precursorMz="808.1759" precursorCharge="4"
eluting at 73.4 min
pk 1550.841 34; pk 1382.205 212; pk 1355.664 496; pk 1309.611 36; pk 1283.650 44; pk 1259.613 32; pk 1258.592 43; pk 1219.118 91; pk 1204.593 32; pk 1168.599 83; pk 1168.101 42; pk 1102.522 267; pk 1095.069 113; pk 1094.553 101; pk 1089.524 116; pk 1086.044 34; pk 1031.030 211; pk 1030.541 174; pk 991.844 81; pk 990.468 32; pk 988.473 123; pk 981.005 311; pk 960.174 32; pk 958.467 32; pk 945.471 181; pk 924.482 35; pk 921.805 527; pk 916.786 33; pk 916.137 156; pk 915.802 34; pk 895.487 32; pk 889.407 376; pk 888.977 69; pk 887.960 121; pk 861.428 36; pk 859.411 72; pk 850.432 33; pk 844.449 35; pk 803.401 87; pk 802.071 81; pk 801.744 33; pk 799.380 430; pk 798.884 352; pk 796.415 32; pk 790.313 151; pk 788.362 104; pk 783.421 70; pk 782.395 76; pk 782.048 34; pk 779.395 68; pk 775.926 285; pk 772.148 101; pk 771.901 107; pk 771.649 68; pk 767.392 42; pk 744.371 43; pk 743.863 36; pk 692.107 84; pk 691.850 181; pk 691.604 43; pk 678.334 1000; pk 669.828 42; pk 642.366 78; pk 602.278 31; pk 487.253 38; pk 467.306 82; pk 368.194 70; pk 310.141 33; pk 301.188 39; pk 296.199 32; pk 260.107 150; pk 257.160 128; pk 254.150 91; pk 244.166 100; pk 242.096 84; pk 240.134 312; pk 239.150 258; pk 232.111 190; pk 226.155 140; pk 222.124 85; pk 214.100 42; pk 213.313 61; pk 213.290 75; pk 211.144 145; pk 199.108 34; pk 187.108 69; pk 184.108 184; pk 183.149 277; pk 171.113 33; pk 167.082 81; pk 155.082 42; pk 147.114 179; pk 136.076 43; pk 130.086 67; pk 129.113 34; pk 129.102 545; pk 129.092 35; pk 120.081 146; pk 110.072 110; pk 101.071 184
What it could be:
#1 KQPIPTETFQVADSHPEVAQRVEPMGPLK | 90%
Calculated mass: 3228.6601 Da
Error: +4.4 ppm
Matched intensity: 36%
Bond coverage: 13 of 28
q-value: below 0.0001
Protein match: Semaphorin-7A (Sema7a, Q9QUR8)
Neutral mass: 3228.674 Da
Order not shown by the fragments: K1-Q2, P3-I4, P5-T8, P16-E23, P24-G26, P27-L28
Peak annotations: y(1) at 147.114 | y(6) at 642.366 | y(14) at 1550.841 | y(14)^2+ at 775.926 | y(15)^2+ at 844.449 | y(16)^2+ at 887.960 | y(17)^2+ at 945.471 | y(18)^2+ at 981.005 | y(19)^2+ at 1030.541 | y(20)^2+ at 1094.553 | y(21)^2+ at 1168.101 | y(25)^2+ at 1382.205 | y(25)^3+ at 921.805 | y(27)^3+ at 991.844 | b(2) at 257.160 | b(4) at 467.306 | b(8) at 895.487 | b(14)^2+ at 771.901 | b(26)^3+ at 958.467 | y(1)-H2O at 129.102 | y(1)-NH3 at 130.086 | y(20)-NH3^2+ at 1086.044 | b(2)-H2O at 239.150 | b(2)-NH3 at 240.134 | b(2)-H2O^2+ at 120.081 | Q immonium at 101.071 | H immonium at 110.072 | R immonium at 129.113 | y(21)^2+ isotope at 1168.599
Another precursor seems to contribute: QMPGVNVTWDGEGPK, charge 2, m/z 807.88; its peaks: y(2) at 244.166 | b(2) at 260.107 | y(3) at 301.188 | y(5) at 487.253 | y(6) at 602.278 | y(7) at 788.362 | y(8) at 889.407 | y(9) at 988.473 | y(10) at 1102.522 | y(13) at 1355.664

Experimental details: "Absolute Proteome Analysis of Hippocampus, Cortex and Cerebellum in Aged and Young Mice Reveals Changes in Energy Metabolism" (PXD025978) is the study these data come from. The sample was obtained from Mus musculus. The sample: strain: C57BL/10J; extract: SDS lysate, MED FASP LysC and trypsin digest. The protease used was trypsin. MS2 spectra: HCD, acquired on Q Exactive HF.